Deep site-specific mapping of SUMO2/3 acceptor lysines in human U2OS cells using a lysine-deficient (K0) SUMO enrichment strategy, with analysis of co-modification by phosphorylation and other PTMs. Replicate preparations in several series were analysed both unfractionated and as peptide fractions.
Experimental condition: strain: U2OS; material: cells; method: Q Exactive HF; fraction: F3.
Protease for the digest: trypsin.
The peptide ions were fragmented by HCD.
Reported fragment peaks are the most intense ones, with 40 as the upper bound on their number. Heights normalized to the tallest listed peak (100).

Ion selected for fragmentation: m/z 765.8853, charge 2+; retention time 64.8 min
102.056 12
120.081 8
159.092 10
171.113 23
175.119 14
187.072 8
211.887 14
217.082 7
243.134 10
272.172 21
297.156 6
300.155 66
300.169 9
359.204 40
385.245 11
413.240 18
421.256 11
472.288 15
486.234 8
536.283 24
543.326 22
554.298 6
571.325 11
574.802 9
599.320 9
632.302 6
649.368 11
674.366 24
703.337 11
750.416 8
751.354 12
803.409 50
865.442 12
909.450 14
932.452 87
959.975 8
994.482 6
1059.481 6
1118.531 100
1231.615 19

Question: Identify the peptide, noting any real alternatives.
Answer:
1) LGELWEEMALSPR, probability 0.99

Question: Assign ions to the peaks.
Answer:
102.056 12 immonium E
120.081 8 n/a
159.092 10 immonium W
171.113 23 b(2)
175.119 14 y(1)
187.072 8 internal-GE
211.887 14 n/a
217.082 7 n/a
243.134 10 internal-EL
272.172 21 y(2)
297.156 6 n/a
300.155 66 b(3)
300.169 9 internal-LW
359.204 40 y(3)
385.245 11 a(4)
413.240 18 b(4)
421.256 11 n/a
472.288 15 y(4)
486.234 8 internal-GELW
536.283 24 n/a
543.326 22 y(5)
554.298 6 n/a
571.325 11 a(5)
574.802 9 n/a
599.320 9 b(5)
632.302 6 n/a
649.368 11 n/a
674.366 24 y(6)
703.337 11 n/a
750.416 8 n/a
751.354 12 n/a
803.409 50 y(7)
865.442 12 n/a
909.450 14 n/a
932.452 87 y(8)
959.975 8 n/a
994.482 6 n/a
1059.481 6 b(9)
1118.531 100 y(9)
1231.615 19 y(10)

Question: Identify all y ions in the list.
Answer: y1, y2, y3, y4, y5, y6, y7, y8, y9 and y10.

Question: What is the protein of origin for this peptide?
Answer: G patch domain-containing protein 2-like (GPATCH2L, Q9NWQ4), residues 21 to 33.

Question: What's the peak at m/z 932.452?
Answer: m/z 932.452 is y(8): the last 8 residues (EEMALSPR), charge 1+.

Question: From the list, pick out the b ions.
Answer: b2, b3, b4, b5 and b9.